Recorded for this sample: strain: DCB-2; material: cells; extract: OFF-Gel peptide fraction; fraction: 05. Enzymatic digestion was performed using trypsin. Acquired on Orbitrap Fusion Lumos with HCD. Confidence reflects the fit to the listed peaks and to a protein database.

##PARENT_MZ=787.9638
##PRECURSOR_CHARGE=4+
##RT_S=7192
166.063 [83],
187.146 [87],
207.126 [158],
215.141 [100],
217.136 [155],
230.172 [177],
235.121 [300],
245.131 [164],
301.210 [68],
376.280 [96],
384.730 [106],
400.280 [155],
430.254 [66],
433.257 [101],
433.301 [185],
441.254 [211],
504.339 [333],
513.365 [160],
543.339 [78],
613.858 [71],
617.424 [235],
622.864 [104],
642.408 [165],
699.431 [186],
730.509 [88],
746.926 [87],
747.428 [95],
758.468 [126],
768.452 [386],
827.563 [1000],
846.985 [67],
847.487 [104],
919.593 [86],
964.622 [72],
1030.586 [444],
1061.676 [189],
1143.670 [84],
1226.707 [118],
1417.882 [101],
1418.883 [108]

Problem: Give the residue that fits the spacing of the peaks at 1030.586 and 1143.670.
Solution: The spacing of 113.084 matches leucine or isoleucine (L/I), whose residue mass is 113.084.

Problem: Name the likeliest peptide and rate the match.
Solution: {"[TMT6plex]-AVIEGSPFITLVTVSADGTPHPIIAGK[TMT6plex]": "99%"}

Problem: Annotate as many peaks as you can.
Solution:
  376.280 y1 +K[TMT6plex]
  433.301 y2 +G
  504.339 y3 +A
  617.424 y4 +I
  730.509 y5 +I
  827.563 y6 +P
  964.622 y7 +H
  1061.676 y8 +P
  746.926 y13^2
  846.985 y15^2 +TV
  301.210 b1 +[TMT6plex]-A
  400.280 b2 +V
  513.365 b3 +I
  642.408 b4 +E
  699.431 b5 +G
  1030.586 b8 +SPF
  1143.670 b9 +I
  768.452 b6-H2O
  1226.707 b10-H2O
  187.146 int(IT-CO)
  207.126 int(PH-CO)
  215.141 int(IT)
  217.136 int(PF-CO)
  235.121 int(PH)
  245.131 int(PF)
  230.172 whole tag
  747.428 y13^2 13C
  847.487 y15^2 13C

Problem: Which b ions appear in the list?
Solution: b1, b2, b3, b4, b5, b8 and b9.

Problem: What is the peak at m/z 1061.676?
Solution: The ion observed at m/z 1061.676 is y8. It represents the last 8 residues (PHPIIAGK), charge 1+.

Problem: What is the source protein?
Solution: Pyridoxamine 5'-phosphate oxidase-related FMN-binding (Dhaf_0013, B8FXX7), residues 9 to 35.

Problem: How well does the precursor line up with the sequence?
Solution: The calculated m/z comes out at 787.9560, for an error of +9.9 ppm.